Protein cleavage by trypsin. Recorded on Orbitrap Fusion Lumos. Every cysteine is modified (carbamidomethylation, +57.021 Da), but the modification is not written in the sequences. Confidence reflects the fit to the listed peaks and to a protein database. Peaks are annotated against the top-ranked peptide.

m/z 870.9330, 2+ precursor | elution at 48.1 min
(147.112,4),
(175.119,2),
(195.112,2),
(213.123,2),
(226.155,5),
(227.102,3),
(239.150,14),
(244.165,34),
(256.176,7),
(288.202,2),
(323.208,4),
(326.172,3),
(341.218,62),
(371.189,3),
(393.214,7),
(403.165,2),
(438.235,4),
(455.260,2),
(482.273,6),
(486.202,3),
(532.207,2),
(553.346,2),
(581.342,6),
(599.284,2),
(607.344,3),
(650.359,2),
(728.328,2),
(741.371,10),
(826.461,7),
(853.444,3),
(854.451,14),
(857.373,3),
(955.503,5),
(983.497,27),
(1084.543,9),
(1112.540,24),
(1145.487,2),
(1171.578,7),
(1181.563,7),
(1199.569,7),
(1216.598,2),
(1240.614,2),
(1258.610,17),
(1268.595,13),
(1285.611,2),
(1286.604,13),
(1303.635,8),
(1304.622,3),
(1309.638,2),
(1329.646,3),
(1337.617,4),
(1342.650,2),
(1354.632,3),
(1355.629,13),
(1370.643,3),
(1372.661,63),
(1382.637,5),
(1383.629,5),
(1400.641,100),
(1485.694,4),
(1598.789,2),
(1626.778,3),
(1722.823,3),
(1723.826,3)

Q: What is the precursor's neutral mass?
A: Taking the proton mass 1.00728 off the m/z and then multiplying by 2 gives 1739.851 Da.

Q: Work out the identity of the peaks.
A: 147.11 y1; 244.17 y2; 341.22 y3; 455.26 y4; 1485.69 y13; 256.18 b2; 482.27 b4; 581.34 b5; 741.37 b6; 854.45 b7; 983.50 b8; 1112.54 b9; 1199.57 b10; 1286.60 b11; 1400.64 b12; 226.16 y2-H2O; 323.21 y3-H2O; 438.24 y4-NH3; 239.15 b2-NH3; 1181.56 b10-H2O; 1268.60 b11-H2O; 1382.64 b12-H2O; 1383.63 b12-NH3; 553.35 a5; 826.46 a7; 955.50 a8; 1084.54 a9; 1171.58 a10; 1258.61 a11; 195.11 PP internal; 227.10 PE internal; 326.17 PEV internal; 403.17 CLE internal; 486.20 PEVC internal; 532.21 CLEE internal; 599.28 PEVCL internal; 728.33 PEVCLE internal

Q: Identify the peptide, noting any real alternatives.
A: VRPEVCLEESSNPPK
How sure: very strong